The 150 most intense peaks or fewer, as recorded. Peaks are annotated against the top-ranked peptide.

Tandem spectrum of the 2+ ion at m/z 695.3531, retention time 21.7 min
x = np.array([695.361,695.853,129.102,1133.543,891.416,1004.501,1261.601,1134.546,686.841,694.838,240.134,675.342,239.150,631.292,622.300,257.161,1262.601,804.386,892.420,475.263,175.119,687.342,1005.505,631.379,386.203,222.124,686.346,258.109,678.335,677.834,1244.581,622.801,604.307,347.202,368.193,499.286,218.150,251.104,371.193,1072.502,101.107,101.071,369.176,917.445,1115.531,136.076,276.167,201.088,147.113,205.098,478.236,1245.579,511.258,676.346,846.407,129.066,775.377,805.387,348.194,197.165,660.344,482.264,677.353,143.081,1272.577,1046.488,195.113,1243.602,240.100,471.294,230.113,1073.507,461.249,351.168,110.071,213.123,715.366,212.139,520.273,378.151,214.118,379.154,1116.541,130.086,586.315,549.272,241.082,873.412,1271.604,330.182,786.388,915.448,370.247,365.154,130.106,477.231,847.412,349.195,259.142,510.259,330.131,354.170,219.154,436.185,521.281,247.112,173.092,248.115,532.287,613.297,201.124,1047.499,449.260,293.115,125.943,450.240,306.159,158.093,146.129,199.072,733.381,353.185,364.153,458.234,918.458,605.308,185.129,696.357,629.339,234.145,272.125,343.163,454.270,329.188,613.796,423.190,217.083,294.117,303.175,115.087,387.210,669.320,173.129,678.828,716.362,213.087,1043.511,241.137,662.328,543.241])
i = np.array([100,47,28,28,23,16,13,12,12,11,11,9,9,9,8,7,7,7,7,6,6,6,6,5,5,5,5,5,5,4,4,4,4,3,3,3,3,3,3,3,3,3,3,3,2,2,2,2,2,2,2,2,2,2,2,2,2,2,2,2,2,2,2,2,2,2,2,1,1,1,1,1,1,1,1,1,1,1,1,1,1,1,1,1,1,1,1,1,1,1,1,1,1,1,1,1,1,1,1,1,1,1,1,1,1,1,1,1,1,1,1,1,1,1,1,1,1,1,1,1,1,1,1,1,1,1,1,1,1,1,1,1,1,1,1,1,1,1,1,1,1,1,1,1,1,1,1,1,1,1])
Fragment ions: 175.12 -> y1 +R | 276.17 -> y2 +T | 347.20 -> y3 +A | 475.26 -> y4 +Q | 604.31 -> y5 +E | 675.34 -> y6 +A | 804.39 -> y7 +E | 891.42 -> y8 +S | 1004.50 -> y9 +L | 1133.54 -> y10 +E | 1261.60 -> y11 +Q | 257.16 -> b2 +KQ | 386.20 -> b3 +E | 499.29 -> b4 +L | 586.32 -> b5 +S | 715.37 -> b6 +E | 915.45 -> b8 +AE | 158.09 -> y1-NH3 | 259.14 -> y2-NH3 | 458.23 -> y4-NH3 | 873.41 -> y8-H2O | 1115.53 -> y10-H2O | 1243.60 -> y11-H2O | 1244.58 -> y11-NH3 | 622.30 -> y11-H2O++ | 239.15 -> b2-H2O | 240.13 -> b2-NH3 | 368.19 -> b3-H2O | 369.18 -> b3-NH3 | 482.26 -> b4-NH3 | 101.11 -> a1 | 471.29 -> a4 | 686.35 -> parent-H2O++ | 686.84 -> parent-NH3++ | 173.09 -> internal-AT | 173.13 -> internal-LS-CO | 199.07 -> internal-SE-H2O | 201.09 -> internal-EA | 201.12 -> internal-LS | 217.08 -> internal-SE | 230.11 -> internal-QE-CO | 240.10 -> internal-QE-H2O | 258.11 -> internal-QE | 330.13 -> internal-EAE | 371.19 -> internal-QEL | 101.07 -> immonium Q | 241.14 -> b2-NH3 isotope | 387.21 -> b3 isotope | 605.31 -> y5 isotope | 622.80 -> y11-H2O++ isotope | 676.35 -> y6 isotope | 677.35 -> y6 2nd isotope | 687.34 -> parent-NH3++ isotope | 805.39 -> y7 isotope | 892.42 -> y8 isotope | 1005.51 -> y9 isotope | 1116.54 -> y10-H2O isotope | 1134.55 -> y10 isotope | 1245.58 -> y11-NH3 isotope | 1262.60 -> y11 isotope
Possible peptides:
1. KQELSEAEQATR [0.99]
Modifications: none; Calculated monoisotopic mass: 1388.6896 Da; Precursor error: +1.5 ppm; Matched intensity: 47%; Bonds covered: 11 of 11; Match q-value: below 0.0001; Protein: Complement C3 (C3, P01024); Observed mass: 1388.692 Da

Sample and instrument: Species listed for the study: Homo sapiens and Mus musculus. Sample details: material: pancreatic islets. Enzyme used for proteolysis: trypsin. Spectra were acquired by HCD fragmentation; the instrument was Q Exactive.